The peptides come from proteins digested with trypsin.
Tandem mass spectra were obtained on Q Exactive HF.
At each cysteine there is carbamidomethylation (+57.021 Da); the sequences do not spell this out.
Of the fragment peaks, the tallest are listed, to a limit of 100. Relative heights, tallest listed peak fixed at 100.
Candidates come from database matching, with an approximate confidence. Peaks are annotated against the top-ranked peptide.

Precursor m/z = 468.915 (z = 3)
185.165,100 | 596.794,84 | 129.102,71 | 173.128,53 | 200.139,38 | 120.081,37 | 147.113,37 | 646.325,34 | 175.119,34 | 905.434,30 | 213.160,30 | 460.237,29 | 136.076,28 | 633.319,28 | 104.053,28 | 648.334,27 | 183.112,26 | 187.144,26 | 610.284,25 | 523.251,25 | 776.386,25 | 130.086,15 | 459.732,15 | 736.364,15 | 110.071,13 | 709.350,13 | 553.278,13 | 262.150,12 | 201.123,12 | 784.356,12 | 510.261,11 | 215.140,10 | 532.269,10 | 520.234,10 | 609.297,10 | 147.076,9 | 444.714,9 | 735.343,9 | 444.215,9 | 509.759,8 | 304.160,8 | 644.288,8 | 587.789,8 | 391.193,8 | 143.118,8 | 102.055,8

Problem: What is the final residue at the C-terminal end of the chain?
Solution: R = arginine.

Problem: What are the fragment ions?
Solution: 175.119 y1 +R | 262.150 y2 +S | 391.193 y3 +E | 520.234 y4 +E | 648.334 y5 +K | 776.386 y6 +Q | 905.434 y7 +E | 509.759 y8^2 +I | 553.278 y9^2 +S | 596.794 y10^2 +S | 646.325 y11^2 +V | 213.160 b2 +IV | 444.215 y7-H2O^2 | 587.789 y10-H2O^2 | 185.165 a2 | 173.128 SI-CO internal | 183.112 SI-H2O internal | 201.123 SI internal | 102.055 imm(E) | 444.714 y7-H2O^2 isotope | 510.261 y8^2 isotope

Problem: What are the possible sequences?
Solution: IVSSIEQKEESR
Posterior probability: 99%